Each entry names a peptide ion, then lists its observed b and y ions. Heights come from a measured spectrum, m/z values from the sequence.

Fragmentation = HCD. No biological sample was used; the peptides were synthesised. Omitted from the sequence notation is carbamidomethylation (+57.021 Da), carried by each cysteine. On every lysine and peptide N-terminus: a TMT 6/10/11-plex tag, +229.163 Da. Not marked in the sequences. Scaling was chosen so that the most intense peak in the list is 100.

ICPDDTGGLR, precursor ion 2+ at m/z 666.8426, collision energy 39
peak 175.119 35 "y1"
peak 288.203 3 "y2"
peak 343.254 31 "b1"
peak 345.224 2 "y3"
peak 402.246 7 "y4"
peak 503.285 100 "b2"
peak 618.321 7 "y6"
peak 715.365 10 "b4"
peak 830.392 41 "b5"
peak 931.439 3 "b6"
peak 988.461 5 "b7"
peak 990.431 21 "y9"
peak 1045.482 12 "b8"

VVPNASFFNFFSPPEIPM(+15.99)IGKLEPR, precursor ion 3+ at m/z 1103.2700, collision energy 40
peak 175.119 10 "y1"
peak 272.172 46 "y2"
peak 329.239 76 "b1"
peak 401.214 2 "y3"
peak 428.307 100 "b2"
peak 514.298 3 "y4"
peak 521.335 1 "y7++"
peak 525.360 1 "b3"
peak 639.403 25 "b4"
peak 643.379 2 "y9++"
peak 710.440 23 "b5"
peak 797.472 43 "b6"
peak 861.495 1 "y13++"
peak 871.556 2 "y5"
peak 928.578 8 "y6"
peak 944.540 31 "b7"
peak 1041.662 6 "y7"
peak 1091.609 11 "b8"
peak 1205.652 19 "b9"
peak 1285.750 3 "y9"
peak 1352.720 3 "b10"
peak 1499.788 2 "b11"
peak 1624.929 1 "y12"
peak 1721.982 1 "y13"

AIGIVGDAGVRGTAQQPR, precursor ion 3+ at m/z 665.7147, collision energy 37
peak 175.119 4 "y1"
peak 272.172 8 "y2"
peak 301.207 18 "b1"
peak 400.230 2 "y3"
peak 414.291 9 "b2"
peak 457.252 1 "y8++"
peak 471.313 14 "b3"
peak 528.289 2 "y4"
peak 535.297 2 "y10++"
peak 570.815 100 "y11++"
peak 584.397 23 "b4"
peak 599.326 4 "y5"
peak 619.875 2 "b11++"
peak 628.329 1 "y12++"
peak 656.839 2 "y13++"
peak 683.465 7 "b5"
peak 698.909 1 "b13++"
peak 700.374 3 "y6"
peak 706.374 3 "y14++"
peak 734.428 3 "b14++"
peak 740.487 2 "b6"
peak 757.395 13 "y7"
peak 762.916 1 "y15++"
peak 791.426 10 "y16++"
peak 798.457 7 "b15++"
peak 847.968 6 "y17++"
peak 855.514 21 "b7"
peak 862.486 4 "b16++"
peak 911.013 2 "b17++"
peak 926.551 2 "b8"
peak 983.572 3 "b9"

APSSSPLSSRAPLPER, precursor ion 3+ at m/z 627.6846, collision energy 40
peak 175.119 100 "y1"
peak 301.207 70 "b1"
peak 304.162 2 "y2"
peak 306.179 2 "y5++"
peak 398.260 2 "b2"
peak 401.214 24 "y3"
peak 419.748 3 "y7++"
peak 463.264 3 "y8++"
peak 485.292 10 "b3"
peak 506.780 3 "y9++"
peak 514.298 4 "y4"
peak 572.324 20 "b4"
peak 600.333 18 "b10++"
peak 611.351 44 "y5"
peak 611.849 10 "y11++"
peak 635.851 8 "b11++"
peak 655.365 5 "y12++"
peak 659.356 62 "b5"
peak 682.388 35 "y6"
peak 684.378 7 "b12++"
peak 698.881 7 "y13++"
peak 740.920 24 "b13++"
peak 742.397 7 "y14++"
peak 789.446 3 "b14++"
peak 790.923 89 "y15++"
peak 853.967 23 "b15++"
peak 869.493 10 "b7"
peak 925.521 2 "y8"
peak 956.525 4 "b8"
peak 1043.557 3 "b9"
peak 1222.690 3 "y11"
peak 1309.722 2 "y12"

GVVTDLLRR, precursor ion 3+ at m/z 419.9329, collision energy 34
peak 175.119 22 "y1"
peak 222.656 2 "y3++"
peak 279.198 100 "y4++"
peak 287.192 3 "b1"
peak 331.220 2 "y2"
peak 336.711 3 "y5++"
peak 386.260 29 "b2"
peak 436.769 3 "y7++"
peak 444.304 3 "y3"
peak 485.328 17 "b3"
peak 542.340 9 "b8++"
peak 557.388 3 "y4"
peak 586.376 3 "b4"
peak 672.415 1 "y5"
peak 701.403 29 "b5"
peak 773.463 1 "y6"
peak 814.487 2 "b6"